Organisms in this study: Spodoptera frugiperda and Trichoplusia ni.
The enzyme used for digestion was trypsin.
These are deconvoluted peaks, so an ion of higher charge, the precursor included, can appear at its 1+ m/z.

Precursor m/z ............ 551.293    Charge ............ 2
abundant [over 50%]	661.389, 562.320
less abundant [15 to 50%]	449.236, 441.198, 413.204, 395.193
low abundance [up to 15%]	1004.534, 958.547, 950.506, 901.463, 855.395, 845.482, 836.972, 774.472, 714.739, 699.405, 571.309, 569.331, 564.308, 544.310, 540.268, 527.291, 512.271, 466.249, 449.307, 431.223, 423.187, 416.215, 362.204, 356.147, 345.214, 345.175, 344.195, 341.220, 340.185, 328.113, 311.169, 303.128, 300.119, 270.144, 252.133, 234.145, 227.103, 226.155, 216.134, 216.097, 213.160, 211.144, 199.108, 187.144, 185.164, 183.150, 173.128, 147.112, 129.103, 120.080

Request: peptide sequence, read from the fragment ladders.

Precursor m/z 551.293 at 2+ works out to 1100.571 Da neutral mass.

y series read C-terminus first; origin at water plus a proton (19.018):
y1 147.112: +128.094 = K
y2 234.145: +87.033 = S
y3 362.204: +128.059 = Q
y4 449.236: +87.032 = S
y5 562.320: +113.084 = L/I
y6 661.389: +99.069 = V
y7 774.472: +113.083 = L/I
The whole peptide (MH+) lies 327.11 above the last y ion, matching residues left unassigned

b series, reading in from the N-terminus, initial value a proton (1.007):
b? 328.113: +327.106 = residues left unassigned
b? 441.198: +113.085 = L/I
b? 540.268: +99.070 = V

Together the steps give [gap 327.106]LVLSQSK, with each open stretch written as its mass. L = Leu or Ile.

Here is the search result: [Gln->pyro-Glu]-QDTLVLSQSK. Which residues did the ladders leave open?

[Gln->pyro-Glu]-QDT weighs 327.107, for the gap of 327.106.
The peptide's calculated mass is 1100.571 Da.

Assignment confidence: 0.99
Fragment annotation:
129.10 → y1-H2O
147.11 → y1
185.16 → int. LV-CO
213.16 → int. LV
216.10 → int. SQ
216.13 → y2-H2O
234.15 → y2
300.12 → a3
303.13 → int. SQS
328.11 → b3
344.20 → y3-H2O
345.18 → y3-NH3
362.20 → y3
413.20 → a4
416.22 → int. LSQS
423.19 → b4-H2O
431.22 → y4-H2O
441.20 → b4
449.24 → y4
512.27 → a5
540.27 → b5
544.31 → y5-H2O
562.32 → y5
661.39 → y6
774.47 → y7